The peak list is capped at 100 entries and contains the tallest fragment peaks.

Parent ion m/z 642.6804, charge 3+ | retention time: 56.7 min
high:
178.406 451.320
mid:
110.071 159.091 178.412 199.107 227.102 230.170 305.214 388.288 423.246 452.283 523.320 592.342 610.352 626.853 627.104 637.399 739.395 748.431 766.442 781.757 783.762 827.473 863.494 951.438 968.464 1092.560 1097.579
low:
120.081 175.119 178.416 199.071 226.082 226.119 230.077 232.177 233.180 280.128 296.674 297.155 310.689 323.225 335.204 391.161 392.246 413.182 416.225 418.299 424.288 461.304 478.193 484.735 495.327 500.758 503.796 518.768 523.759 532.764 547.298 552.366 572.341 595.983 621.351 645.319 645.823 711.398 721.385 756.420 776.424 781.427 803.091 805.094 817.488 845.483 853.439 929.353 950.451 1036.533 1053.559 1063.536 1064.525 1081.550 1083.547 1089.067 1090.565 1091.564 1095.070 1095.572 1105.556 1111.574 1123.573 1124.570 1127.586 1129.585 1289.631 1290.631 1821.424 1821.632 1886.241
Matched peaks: nothing assigned
Rank 1: no peptide assigned

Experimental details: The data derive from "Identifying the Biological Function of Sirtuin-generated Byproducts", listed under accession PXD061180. Species sampled: Homo sapiens. The sample: strain: HCT116; material: cell lysate; extract: soluble fraction after 48-58 °C heat gradient; multiplexed treatments: water control, O-acetyl-ADP-ribose, ADP-ribose, nicotinamide, NAD, AMP (1 mM each). Cleavage enzyme: trypsin. Instrument: Orbitrap Fusion Lumos (fragmentation by HCD).